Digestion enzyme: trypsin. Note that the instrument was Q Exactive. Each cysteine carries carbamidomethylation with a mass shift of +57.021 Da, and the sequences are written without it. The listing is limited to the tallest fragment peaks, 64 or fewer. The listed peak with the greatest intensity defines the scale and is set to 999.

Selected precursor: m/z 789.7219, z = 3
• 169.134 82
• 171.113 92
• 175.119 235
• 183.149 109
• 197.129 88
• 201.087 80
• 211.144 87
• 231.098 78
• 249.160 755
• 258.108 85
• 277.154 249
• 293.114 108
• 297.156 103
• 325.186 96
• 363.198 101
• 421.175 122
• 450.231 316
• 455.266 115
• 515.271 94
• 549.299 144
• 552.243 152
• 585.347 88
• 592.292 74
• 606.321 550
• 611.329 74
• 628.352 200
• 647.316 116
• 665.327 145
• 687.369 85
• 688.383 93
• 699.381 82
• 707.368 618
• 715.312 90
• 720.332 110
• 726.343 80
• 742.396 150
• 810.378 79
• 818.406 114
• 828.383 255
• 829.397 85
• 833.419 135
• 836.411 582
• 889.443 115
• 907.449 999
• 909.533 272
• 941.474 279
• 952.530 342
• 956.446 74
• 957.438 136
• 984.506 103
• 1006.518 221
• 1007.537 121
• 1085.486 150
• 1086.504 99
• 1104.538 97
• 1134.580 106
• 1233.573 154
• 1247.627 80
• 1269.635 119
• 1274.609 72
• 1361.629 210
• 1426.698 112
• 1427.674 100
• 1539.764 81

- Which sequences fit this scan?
  YLEGN[Deamidated]HLIYEQVAETGVSSTR (0.95)

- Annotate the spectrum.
  int. VA (171.113), y1 (175.119), int. AE (201.087), int. ET (231.098), a2 (249.160), int. EQ (258.108), b2 (277.154), int. YE (293.114), y3 (363.198), int. YEQ (421.175), y4 (450.231), y5 (549.299), y6 (606.321), y7 (707.368), b6 (715.312), b7-H2O (810.378), y8-H2O (818.406), b7 (828.383), y8 (836.411), y9-H2O (889.443), y9 (907.449), b8 (941.474), y10 (1006.518), b9 (1104.538), y11 (1134.580), b10 (1233.573), b11 (1361.629), y14 (1539.764)

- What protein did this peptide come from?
  Uncharacterized protein (DPMN_194090, A0A9D3Y3I4), residues 114 to 134.

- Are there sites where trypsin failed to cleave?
  Missed cleavages: none.

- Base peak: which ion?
  It is y9 at m/z 907.449: the last 9 residues (AETGVSSTR), charge 1+.

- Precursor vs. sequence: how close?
  Using the theoretical m/z of 789.7203, one obtains an error of +2.0 ppm.